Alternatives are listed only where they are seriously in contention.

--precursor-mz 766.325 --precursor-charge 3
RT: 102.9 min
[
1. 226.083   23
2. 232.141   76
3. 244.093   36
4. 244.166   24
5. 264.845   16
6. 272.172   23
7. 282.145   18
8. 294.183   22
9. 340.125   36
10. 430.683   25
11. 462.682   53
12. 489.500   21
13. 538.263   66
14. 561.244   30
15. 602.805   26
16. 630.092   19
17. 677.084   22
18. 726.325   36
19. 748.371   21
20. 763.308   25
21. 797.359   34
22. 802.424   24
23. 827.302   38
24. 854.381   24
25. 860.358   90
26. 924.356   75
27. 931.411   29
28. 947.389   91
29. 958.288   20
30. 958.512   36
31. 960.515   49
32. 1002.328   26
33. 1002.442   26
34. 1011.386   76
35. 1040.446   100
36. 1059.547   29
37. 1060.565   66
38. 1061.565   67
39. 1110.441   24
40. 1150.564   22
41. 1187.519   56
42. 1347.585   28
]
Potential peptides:
1) MAVSHAEAGADFVSPSDM[Oxidation]MDGR: about even, 55%
2) MAVSHAEAGADFVSPSDMM[Oxidation]DGR: less likely, 35%
From protein: Delta-aminolevulinic acid dehydratase (hemB, Q8KCJ0); Position in protein: 155-176; Organism: Chlorobaculum tepidum; Neutral mass: 2295.953 Da
Peak assignments under the best match:
* 232.14 = y(2)
* 244.09 = internal GAD
* 430.68 = y(8)-CH4SO++
* 462.68 = y(8)++
* 561.24 = y(5)-CH4SO
* 726.33 = b(7)
* 763.31 = y(7)-CH4SO
* 797.36 = b(8)
* 827.30 = y(7)
* 854.38 = b(9)
* 860.36 = y(8)-CH4SO
* 924.36 = y(8)
* 947.39 = y(9)-CH4SO
* 1011.39 = y(9)
* 1040.45 = b(11)
* 1187.52 = b(12)

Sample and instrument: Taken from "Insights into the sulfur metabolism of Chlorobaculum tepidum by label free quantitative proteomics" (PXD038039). Taxon: Chlorobaculum tepidum TLS. Sample conditions: material: whole cell lysate; time: 40 hours post incubation. The sample was digested using trypsin. Fragmentation was carried out by HCD.